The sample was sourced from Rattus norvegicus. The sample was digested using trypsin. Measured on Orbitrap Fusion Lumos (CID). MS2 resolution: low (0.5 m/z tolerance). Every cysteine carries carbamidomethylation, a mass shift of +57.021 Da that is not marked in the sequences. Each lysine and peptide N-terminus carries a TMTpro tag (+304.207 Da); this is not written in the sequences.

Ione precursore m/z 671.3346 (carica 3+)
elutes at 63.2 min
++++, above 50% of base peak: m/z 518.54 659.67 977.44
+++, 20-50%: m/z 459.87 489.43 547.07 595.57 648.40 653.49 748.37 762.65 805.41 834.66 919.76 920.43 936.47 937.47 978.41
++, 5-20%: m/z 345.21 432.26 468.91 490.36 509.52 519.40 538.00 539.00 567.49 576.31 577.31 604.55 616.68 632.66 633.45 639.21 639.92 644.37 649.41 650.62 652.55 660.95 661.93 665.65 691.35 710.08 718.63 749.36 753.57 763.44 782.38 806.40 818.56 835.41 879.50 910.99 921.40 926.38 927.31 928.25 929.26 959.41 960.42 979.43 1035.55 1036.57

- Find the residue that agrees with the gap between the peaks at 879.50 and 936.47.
  They sit 56.97 apart, and that matches glycine (G) (residue mass 57.02).

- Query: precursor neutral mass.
  Neutral mass: 2010.982 Da; formula: (m/z − 1.00728) × 3.

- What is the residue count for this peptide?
  The peptide is 19 residues long.

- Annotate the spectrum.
  y3 +GLR 345.21; y4 +S 432.26; y6 +SG 576.31; y7 +D 691.35; y8 +G 748.37; y9 +G 805.41; y10 +D 920.43; y11 +G 977.44; y12++ +V 539.00; y13++ +G 567.49; y15++ +GS 639.21; b3 +TLE 648.40; b6 +SGS 879.50; b7 +G 936.47; b8 +V 1035.55; b9++ +G 547.07; b10++ +D 604.55; b14++ 762.65; b16++ +GS 834.66; b18++ +GL 919.76; y11++ or y5 489.43; precursor-H2O+++ 665.65; y6 M+1 577.31; b3 M+1 649.41; y8 M+1 749.36; y9 M+1 806.40; y10 M+1 921.40; b7 M+1 937.47; y11 M+1 978.41; b8 M+1 1036.57

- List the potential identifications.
  TLESGSGVGDGGDSGSGLR
Probability correct: 99%

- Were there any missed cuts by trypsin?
  Zero missed sites.

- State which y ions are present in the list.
  y3, y4, y6, y7, y8, y9, y10, y11, y12, y13 and y15.